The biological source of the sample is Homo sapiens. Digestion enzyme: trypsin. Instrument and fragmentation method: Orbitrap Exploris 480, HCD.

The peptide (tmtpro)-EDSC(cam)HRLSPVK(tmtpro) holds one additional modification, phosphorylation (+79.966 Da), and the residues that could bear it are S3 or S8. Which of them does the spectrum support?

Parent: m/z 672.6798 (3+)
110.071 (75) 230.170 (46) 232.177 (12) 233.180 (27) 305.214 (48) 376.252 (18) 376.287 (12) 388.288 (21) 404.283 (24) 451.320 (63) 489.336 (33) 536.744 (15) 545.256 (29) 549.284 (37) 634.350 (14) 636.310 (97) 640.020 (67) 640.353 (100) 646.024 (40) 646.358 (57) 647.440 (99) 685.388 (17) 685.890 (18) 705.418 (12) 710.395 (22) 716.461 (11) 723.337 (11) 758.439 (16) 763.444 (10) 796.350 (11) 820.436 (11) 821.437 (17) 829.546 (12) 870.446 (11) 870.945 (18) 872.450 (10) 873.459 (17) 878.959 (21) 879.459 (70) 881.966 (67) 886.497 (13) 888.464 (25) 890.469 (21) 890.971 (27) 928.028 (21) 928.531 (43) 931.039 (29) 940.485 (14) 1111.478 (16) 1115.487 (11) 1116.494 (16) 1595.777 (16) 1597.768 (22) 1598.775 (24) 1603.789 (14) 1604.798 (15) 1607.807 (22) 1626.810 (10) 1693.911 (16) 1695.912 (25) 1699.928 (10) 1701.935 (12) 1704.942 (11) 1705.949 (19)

The modification must be on S8, not on S3, to fit b6(2+) at 545.256 and b4 at 796.350. S8 is the site: (tmtpro)-EDSC(cam)HRLS(ph)PVK(tmtpro).

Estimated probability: 0.99
Labelled peaks: parent-H3PO4(3+) isotope (640.353), y3 (647.440), b3 (636.310), Imm-H (110.071), parent-H3PO4(3+) (640.020), y1 (451.320), whole tag (305.214), b2 (549.284), b6(2+) (545.256), y9-H3PO4(2+) isotope (685.890), y9-H3PO4(2+) (685.388), b6-NH3(2+) (536.744), y5-H3PO4 (829.546), y4-H3PO4 (716.461), b4 (796.350)